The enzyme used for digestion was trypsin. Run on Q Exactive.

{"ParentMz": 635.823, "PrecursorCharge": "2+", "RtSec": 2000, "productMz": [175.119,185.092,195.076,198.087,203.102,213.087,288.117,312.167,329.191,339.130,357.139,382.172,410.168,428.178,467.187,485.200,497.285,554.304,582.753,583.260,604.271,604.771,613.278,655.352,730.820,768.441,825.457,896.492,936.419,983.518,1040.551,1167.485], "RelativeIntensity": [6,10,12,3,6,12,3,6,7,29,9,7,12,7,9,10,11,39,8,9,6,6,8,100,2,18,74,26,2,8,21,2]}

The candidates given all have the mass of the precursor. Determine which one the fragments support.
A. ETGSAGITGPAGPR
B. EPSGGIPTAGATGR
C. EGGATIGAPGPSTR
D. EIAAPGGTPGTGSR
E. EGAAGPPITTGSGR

Candidate A.

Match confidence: 0.99
Annotation: 175.119 -> y1; 329.191 -> y3; 497.285 -> y5; 554.304 -> y6; 655.352 -> y7; 768.441 -> y8; 825.457 -> y9; 896.492 -> y10; 983.518 -> y11; 1040.551 -> y12; 288.117 -> b3; 312.167 -> y3-NH3; 213.087 -> b2-H2O; 357.139 -> b4-H2O; 428.178 -> b5-H2O; 485.200 -> b6-H2O; 203.102 -> a2